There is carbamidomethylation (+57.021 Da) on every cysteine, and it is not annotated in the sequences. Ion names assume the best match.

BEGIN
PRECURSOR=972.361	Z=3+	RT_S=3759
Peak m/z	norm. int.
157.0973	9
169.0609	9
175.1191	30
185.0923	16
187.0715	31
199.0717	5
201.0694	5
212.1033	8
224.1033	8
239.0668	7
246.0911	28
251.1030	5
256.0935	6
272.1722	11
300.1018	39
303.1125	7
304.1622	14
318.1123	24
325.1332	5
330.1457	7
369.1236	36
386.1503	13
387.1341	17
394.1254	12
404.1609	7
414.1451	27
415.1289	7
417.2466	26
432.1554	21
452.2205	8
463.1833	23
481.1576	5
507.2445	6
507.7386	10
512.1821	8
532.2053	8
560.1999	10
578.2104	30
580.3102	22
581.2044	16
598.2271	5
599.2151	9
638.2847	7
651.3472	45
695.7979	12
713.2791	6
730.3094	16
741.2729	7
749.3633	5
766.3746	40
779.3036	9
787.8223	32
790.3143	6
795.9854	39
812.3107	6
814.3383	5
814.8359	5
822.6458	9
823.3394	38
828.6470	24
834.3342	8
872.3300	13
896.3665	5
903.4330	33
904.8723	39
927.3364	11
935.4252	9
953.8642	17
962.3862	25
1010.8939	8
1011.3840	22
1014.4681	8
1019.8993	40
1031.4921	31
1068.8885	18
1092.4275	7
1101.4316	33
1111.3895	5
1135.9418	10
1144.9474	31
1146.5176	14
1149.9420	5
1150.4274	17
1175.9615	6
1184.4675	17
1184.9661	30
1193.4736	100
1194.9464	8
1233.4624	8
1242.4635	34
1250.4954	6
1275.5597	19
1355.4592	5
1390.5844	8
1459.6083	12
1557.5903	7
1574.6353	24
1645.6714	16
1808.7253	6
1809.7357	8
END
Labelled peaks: y20-H3PO4(2+) 1193.4736; y5 651.3472; y6 766.3746; y17-H3PO4(2+) 1019.8993; b3-H2O 300.1018; y15-H3PO4(2+) 904.8723; y14-H3PO4(2+) 823.3394; y20(2+) 1242.4635; y18-H3PO4(2+) 1101.4316; y7 903.4330; y13-H3PO4(2+) 787.8223; y8 1031.4921; y19-H3PO4(2+) 1144.9474; b2 187.0715; int. PSYDD 578.2104; y1 175.1191; int. MN 246.0911; b4-H2O 414.1451; y3 417.2466; y16-H3PO4(2+) 962.3862; y13-H3PO4 1574.6353; b3 318.1123; int. PSYD 463.1833; y16(2+) 1011.3840; y4 580.3102; b4 432.1554; y10 1275.5597; y17(2+) 1068.8885; y15(2+) 953.8642; y18(2+) 1150.4274; y12-H3PO4(2+) 730.3094; y14-H3PO4 1645.6714; int. PS 185.0923; y9 1146.5176; y2 304.1622; y14(2+) 872.3300; y12-H3PO4 1459.6083; int. YDD 394.1254; y11(2+) 695.7979; y8-NH3(2+) 507.7386; b2-H2O 169.0609; b6-NH3 599.2151; b7 779.3036; int. PS-CO 157.0973; y20-H2O(2+) 1233.4624; b5-NH3 512.1821; y7(2+) 452.2205; y15-H3PO4 M+1 1809.7357; y8-NH3 1014.4681; y11 1390.5844; int. NP 212.1033; y12 1557.5903; a4 404.1609; b4-NH3 415.1289; int. PSYDDY 741.2729; y10(2+) 638.2847; int. GMN 303.1125; y21-H3PO4(2+) 1250.4954; y8-H2O(2+) 507.2445; y15-H3PO4 1808.7253; int. SYDD 481.1576; int. SY 251.1030; b6-H2O 598.2271
Suggested sequence: EGMNPSYDDYADS[Phospho]DEDQHDAYLER
How sure: 0.99
Modified residues: phosphorylation on S13; Formula: C117H164N31O53PS; Theoretical neutral mass: 2914.0549 Da; Share of listed intensity explained: 76%; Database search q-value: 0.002

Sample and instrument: This sample is of Cricetulus griseus origin. Recorded for this sample: strain: CHO-K1GS (non-antibody producing); material: cell pellet; medium: CD FortiCHO with 4 mM L-glutamine; treatment: cycloheximide before harvest; dose: 100 µg/ml for 5 min; time: 96 h (exponential phase). Digestion enzyme: trypsin. Mass spectrometer: Orbitrap Eclipse. Fragmentation method: HCD.